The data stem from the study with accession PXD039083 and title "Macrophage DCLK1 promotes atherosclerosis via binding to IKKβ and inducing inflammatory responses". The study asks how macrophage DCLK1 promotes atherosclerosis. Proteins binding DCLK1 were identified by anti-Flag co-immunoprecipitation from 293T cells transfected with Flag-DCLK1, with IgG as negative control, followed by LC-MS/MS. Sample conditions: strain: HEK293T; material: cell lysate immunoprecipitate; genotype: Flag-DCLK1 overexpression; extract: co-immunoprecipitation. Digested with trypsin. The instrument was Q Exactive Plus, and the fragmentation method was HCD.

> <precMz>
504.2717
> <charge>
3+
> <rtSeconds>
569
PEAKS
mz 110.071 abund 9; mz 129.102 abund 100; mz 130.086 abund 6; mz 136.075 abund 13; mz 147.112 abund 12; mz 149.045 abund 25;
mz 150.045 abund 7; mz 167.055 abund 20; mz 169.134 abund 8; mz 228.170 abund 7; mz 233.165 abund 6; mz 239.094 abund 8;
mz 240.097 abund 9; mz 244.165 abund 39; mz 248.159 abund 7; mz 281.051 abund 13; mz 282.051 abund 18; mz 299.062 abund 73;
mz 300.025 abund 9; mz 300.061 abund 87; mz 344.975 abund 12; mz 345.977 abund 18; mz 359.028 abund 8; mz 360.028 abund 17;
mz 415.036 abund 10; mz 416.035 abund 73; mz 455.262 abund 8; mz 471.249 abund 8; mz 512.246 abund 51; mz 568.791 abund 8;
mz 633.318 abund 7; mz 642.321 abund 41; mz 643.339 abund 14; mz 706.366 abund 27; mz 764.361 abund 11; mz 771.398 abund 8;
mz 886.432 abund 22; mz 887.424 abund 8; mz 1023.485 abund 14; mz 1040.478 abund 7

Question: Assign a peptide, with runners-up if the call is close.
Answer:
* VKFIHDQTSPNPK (prob. 99%)

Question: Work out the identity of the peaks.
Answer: 110.071 [immonium H]; 129.102 [y1-H2O]; 130.086 [y1-NH3]; 147.112 [y1]; 228.170 [b2]; 244.165 [y2]; 455.262 [y4]; 471.249 [y12 3+]; 512.246 [y9 2+]; 568.791 [y10 2+]; 633.318 [y11-H2O 2+]; 642.321 [y11 2+]; 643.339 [y6]; 706.366 [y12 2+]; 771.398 [y7]; 886.432 [y8]; 1023.485 [y9]